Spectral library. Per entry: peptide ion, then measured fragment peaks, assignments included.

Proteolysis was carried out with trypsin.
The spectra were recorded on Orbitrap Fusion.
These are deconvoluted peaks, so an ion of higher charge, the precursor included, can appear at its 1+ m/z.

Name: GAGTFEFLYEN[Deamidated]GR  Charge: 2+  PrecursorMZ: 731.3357
101.071 <12> a2+
102.055 <7> immonium E
110.071 <10>
120.081 <30> immonium F
123.988 <8>
129.066 <11> b2+
129.102 <13>
130.086 <5>
131.081 <8> internal GT-CO
136.076 <14> immonium Y
147.112 <7>
159.077 <7> internal GT
159.091 <12>
160.042 <7>
173.092 <100>
173.129 <5>
173.486 <4>
175.119 <7> y1+
178.053 <46>
180.048 <6>
185.165 <6>
186.088 <8> b3+
192.014 <24>
194.010 <5>
210.025 <24>
211.144 <4>
212.022 <6>
218.150 <5>
221.129 <6>
228.135 <4>
231.111 <5>
232.140 <67> y2+
241.129 <5>
241.996 <4>
242.113 <9>
269.123 <11> b4-H2O+
277.119 <7> internal FE
279.135 <8>
287.135 <14> b4+
294.048 <4>
310.211 <5>
330.142 <5> y3-NH3+
347.168 <23> y3+
388.200 <5>
390.192 <5>
403.233 <8>
416.190 <5> b5-H2O+
416.718 <13>
473.264 <8>
476.208 <11> y4+
516.312 <8>
518.247 <4>
545.230 <7> b6-H2O+
639.272 <30> y5+
663.385 <4>
752.359 <22> y6+
756.435 <3>
811.374 <3>
868.455 <7>
878.426 <4>
899.424 <39> y7+
1028.471 <17> y8+
1029.460 <5>
1175.520 <15>
Reliability: firm, 99%

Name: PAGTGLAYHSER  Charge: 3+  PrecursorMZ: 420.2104
100.112 <6>
110.071 <40> immonium H
120.081 <96>
129.102 <8>
136.076 <44> immonium Y
141.102 <49> a2+
143.118 <60>
147.113 <9>
149.024 <9>
159.092 <6>
169.097 <18> b2+
171.112 <48>
175.119 <19> y1+
178.053 <13>
186.087 <7>
198.085 <10>
201.122 <7>
210.025 <100>
210.112 <18>
220.928 <6>
221.228 <8>
270.147 <11>
283.139 <14>
302.421 <5>
371.216 <7>
391.194 <16> y3+
401.985 <31>
416.296 <11>
472.288 <29>
528.252 <35> y4+
531.326 <8>
571.352 <25>
670.390 <49>
691.312 <17> y5+
727.445 <8>
741.419 <25>
762.348 <27> y6+
932.448 <11> y8+
1123.282 <6>
Reliability: firm, 99%

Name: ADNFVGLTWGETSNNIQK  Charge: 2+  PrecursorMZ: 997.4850
102.735 <13>
147.494 <13>
154.992 <13>
159.092 <18> immonium W
178.053 <30>
184.758 <13>
187.071 <16> b2+
210.025 <13>
220.878 <64>
257.159 <15> y2-H2O+
258.144 <19> y2-NH3+
262.058 <12>
262.117 <17> internal NF
301.114 <84> b3+
302.376 <14>
355.905 <13>
377.145 <33> internal DNF
420.186 <68> a4+
427.543 <13>
448.180 <61> b4+
523.606 <15>
622.001 <15>
804.418 <28> y7+
933.468 <16> y8+
990.484 <79> y9+
1159.497 <15>
1176.547 <62> y10+
1277.600 <31> y11+
1447.703 <100> y13+
Reliability: firm, 99%